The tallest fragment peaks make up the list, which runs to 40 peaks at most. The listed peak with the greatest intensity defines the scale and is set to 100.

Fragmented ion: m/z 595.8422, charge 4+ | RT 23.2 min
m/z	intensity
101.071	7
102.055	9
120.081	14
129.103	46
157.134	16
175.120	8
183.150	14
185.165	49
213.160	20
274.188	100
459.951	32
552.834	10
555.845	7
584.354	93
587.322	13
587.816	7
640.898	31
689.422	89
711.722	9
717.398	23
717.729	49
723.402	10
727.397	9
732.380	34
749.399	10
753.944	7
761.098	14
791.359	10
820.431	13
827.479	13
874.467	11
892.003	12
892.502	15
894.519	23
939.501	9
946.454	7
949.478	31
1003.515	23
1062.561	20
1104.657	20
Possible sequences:
  VLQEKEFEPLGAVRPVKADVR	almost certain, 99%
PTMs: none
Chemical formula: C107H178N30O31
Theoretical neutral mass: 2379.3274 Da
Precursor mass error: +5.1 ppm
Intensity explained: 61%
Cleavages seen: 11 of 20
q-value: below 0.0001
Source protein: PAS domain S-box-containing protein (SAMN02745219_02670, A0A1M6JQM9)
Location: 253-273
Order not shown by the fragments: Q3-K5, A12-D19
Assignments:
- Imm-Q, 101.071
- Imm-E, 102.055
- Imm-F, 120.081
- y1, 175.120
- a2, 185.165
- b2, 213.160
- y2, 274.188
- y13+++, 459.951
- y10++, 555.845
- y11++, 584.354
- y12++, 640.898
- y13++, 689.422
- y19+++, 723.402
- b6, 727.397
- y14++, 753.944
- y20+++, 761.098
- y15++, 827.479
- b7, 874.467
- y16++, 892.003
- y16++ iso1, 892.502
- b8, 1003.515

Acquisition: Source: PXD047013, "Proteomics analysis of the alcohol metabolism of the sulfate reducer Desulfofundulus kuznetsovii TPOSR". The sample was prepared from Desulfofundulus sp. TPOSR. Sample details: strain: TPOSR (DSM 110707); genome: GCF_011393055.1; material: cells; treatment: lactate (20 mM) as electron donor; time: mid-exponential phase. The digestion used trypsin. Spectra from Orbitrap Exploris 480, fragmentation method HCD.